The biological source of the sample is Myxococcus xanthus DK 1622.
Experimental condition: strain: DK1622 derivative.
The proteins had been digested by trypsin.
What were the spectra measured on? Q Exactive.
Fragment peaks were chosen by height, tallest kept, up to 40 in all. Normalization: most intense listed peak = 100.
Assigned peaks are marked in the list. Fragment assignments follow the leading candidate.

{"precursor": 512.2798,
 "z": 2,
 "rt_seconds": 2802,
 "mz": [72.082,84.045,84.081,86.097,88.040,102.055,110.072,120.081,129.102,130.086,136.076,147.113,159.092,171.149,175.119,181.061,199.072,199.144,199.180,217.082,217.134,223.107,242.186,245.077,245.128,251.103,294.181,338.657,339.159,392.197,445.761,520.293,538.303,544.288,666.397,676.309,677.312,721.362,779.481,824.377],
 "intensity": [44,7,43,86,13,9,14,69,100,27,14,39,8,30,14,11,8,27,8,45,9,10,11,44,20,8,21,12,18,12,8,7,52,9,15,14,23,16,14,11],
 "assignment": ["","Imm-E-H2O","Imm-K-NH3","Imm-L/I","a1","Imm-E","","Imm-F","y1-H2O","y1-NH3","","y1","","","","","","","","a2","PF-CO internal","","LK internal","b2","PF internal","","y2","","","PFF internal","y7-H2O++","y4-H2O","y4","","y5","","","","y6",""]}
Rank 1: DELKPFFK [near certain]
Monoisotopic mass: 1022.5437 Da; Precursor error: +1.3 ppm; Share of listed intensity explained: 68%; Cleavages seen: 5 of 7; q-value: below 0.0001; Source protein: Uncharacterized protein (MXAN_4157, Q1D4U1); Position in protein: 88-95; Organism: Myxococcus xanthus; Precursor neutral mass: 1022.545 Da; Order taken from the database: D1-E2, P5-F6